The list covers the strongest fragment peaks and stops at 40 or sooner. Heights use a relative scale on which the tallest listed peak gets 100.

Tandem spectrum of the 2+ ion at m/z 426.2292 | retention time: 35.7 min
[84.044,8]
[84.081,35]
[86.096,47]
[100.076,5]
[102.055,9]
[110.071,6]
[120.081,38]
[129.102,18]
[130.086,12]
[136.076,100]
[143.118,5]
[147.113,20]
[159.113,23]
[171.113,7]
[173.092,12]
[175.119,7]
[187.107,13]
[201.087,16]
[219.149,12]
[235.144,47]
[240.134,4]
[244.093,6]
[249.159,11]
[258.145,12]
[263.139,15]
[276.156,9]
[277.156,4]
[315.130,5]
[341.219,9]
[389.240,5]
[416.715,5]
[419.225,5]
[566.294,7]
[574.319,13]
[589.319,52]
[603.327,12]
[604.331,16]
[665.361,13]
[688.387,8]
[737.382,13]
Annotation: 147.113 [y1], 276.156 [y2], 389.240 [y3], 589.319 [y5], 688.387 [y6], 263.139 [b2], 129.102 [y1-H2O], 130.086 [y1-NH3], 258.145 [y2-H2O], 235.144 [a2], 143.118 [int. VA-CO], 171.113 [int. VA], 173.092 [int. AE-CO], 201.087 [int. AE], 84.044 [immonium E-H2O], 84.081 [immonium K-NH3], 86.096 [immonium L/I], 102.055 [immonium E], 136.076 [immonium Y]
Call: YVAEIEK
P(correct): 0.99
Modifications: none; Theoretical neutral mass: 850.4436 Da; Intensity explained: 66%; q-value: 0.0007; Protein match: Proteasome subunit alpha type-7 (PSMA7, O14818); Species: Homo sapiens; Order not shown by the fragments: A3-E4

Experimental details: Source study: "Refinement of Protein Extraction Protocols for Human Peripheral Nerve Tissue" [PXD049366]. Sample organism: Homo sapiens. Sample details: material: sural nerve tissue, fresh frozen; extract: RIPA buffer then 8 M urea, Bullet Blender; dose: 10000 µg tissue. Proteolysis: trypsin. Instrument: Orbitrap Eclipse, HCD.